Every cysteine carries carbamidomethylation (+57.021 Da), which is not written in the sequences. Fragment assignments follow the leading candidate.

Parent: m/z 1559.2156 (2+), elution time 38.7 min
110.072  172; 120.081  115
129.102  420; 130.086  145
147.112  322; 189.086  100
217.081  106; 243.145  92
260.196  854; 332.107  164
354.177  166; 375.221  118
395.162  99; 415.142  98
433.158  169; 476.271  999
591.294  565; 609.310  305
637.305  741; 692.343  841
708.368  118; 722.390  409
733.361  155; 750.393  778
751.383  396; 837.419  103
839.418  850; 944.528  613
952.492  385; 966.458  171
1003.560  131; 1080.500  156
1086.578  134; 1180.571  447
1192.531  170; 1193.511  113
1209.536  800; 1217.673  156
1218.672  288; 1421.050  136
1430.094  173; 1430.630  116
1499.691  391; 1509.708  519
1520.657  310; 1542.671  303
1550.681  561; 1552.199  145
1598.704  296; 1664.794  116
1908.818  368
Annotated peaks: 147.112 (y1 +K), 260.196 (y2 +L), 375.221 (y3 +D), 476.271 (y4 +T), 591.294 (y5 +D), 692.343 (y6 +T), 839.418 (y7 +F), 952.492 (y8 +L), 1180.571 (y10 +NN), 243.145 (b2 +NK), 637.305 (b5 +EQH), 750.393 (b6 +L), 837.419 (b7 +S), 966.458 (b8 +E), 1080.500 (b9 +N), 1209.536 (b10 +E), 129.102 (y1-H2O), 130.086 (y1-NH3), 354.177 (b3-H2O), 733.361 (b6-NH3), 1192.531 (b10-NH3), 609.310 (a5), 722.390 (a6), 1550.681 (p-NH3^2), 189.086 (int(SE-CO)), 217.081 (int(SE)), 332.107 (int(DTD)), 395.162 (int(EQH)), 110.072 (Imm-H), 120.081 (Imm-F)
Top candidate: NKEQHLSENEPVDTNSDNNLFTDTDLK
Estimated confidence: almost certain
Modifications: none
Theoretical neutral mass: 3116.4170 Da
Error: -0.1 ppm
Observed mass: 3116.417 Da
Order taken from the database: N1-K2, E3-H5, P11-D17

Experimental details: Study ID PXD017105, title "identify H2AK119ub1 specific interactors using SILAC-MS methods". Sample origin: Homo sapiens. Conditions of this sample: strain: HEK293T; material: nuclear extract pull-down; extract: mononucleosome pull-down, in-gel digest; bait: H2AK119ub1 mononucleosome and unmodified H2A mononucleosome mixed. The digestion used trypsin. Precursors were fragmented using HCD; instrument: Q Exactive.